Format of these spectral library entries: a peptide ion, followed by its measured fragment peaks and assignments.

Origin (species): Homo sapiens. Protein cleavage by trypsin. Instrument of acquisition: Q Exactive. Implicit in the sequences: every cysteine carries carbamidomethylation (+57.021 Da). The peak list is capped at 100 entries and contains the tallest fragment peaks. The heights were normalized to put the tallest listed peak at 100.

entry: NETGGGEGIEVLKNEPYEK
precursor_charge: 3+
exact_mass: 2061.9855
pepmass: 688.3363
102.055 ... 47 "E immonium"
110.072 ... 16
129.102 ... 47 "y1-H2O+"
130.087 ... 13 "y1-NH3+"
131.118 ... 21
136.076 ... 15 "Y immonium"
143.118 ... 5 "GI-CO internal"
147.113 ... 35 "y1+"
157.061 ... 5
159.076 ... 4 "TG internal"
171.076 ... 12
171.113 ... 4 "GI internal"
175.119 ... 12
178.053 ... 4
181.061 ... 17
185.056 ... 16
187.071 ... 12 "GE internal"
198.088 ... 4
199.071 ... 39
210.026 ... 13
213.089 ... 4
215.138 ... 5 "IE-CO internal"
216.098 ... 100 "a2+"
225.123 ... 15 "IE-H2O internal"
226.083 ... 47 "b2-H2O+"
227.066 ... 14 "b2-NH3+"
233.128 ... 4
242.150 ... 44
243.135 ... 13 "IE internal"
244.093 ... 94 "b2+"
244.165 ... 21
258.144 ... 19 "y2-H2O+"
260.198 ... 4
273.120 ... 7 "TGGG internal"
276.156 ... 20 "y2+"
283.102 ... 6
297.039 ... 4
298.102 ... 4
299.140 ... 5
300.153 ... 5 "EGI internal"
301.115 ... 4 "GGGE internal"
311.087 ... 4
316.170 ... 7
327.131 ... 4 "b3-H2O+"
328.115 ... 5 "b3-NH3+"
345.140 ... 13 "b3+"
355.197 ... 4
357.179 ... 4 "GEGI internal"
386.206 ... 5
390.165 ... 5 "EPY internal"
401.242 ... 4
429.253 ... 5
439.218 ... 5 "y3+"
441.174 ... 6 "b5-H2O+"
443.226 ... 6
474.255 ... 5
536.273 ... 77 "y4+"
554.260 ... 6
560.304 ... 5 "y9++"
601.297 ... 6
624.825 ... 6 "y10++"
647.302 ... 5 "y5-H2O+"
657.383 ... 5
660.376 ... 5
670.341 ... 7
670.975 ... 5
671.326 ... 4
678.843 ... 6
709.878 ... 36 "y12++"
779.353 ... 24 "y6+"
802.901 ... 16
831.420 ... 28 "y15++"
859.933 ... 66 "y16++"
890.414 ... 6
901.451 ... 6 "y17-H2O++"
901.930 ... 6
907.452 ... 27 "y7+"
908.444 ... 6
910.457 ... 56 "y17++"
1020.535 ... 35 "y8+"
1032.509 ... 6
1119.589 ... 16
1132.565 ... 7
1133.578 ... 35
1134.564 ... 19
1230.612 ... 5
1248.648 ... 24 "y10+"
1284.620 ... 12
$$$$
Probability correct: 0.99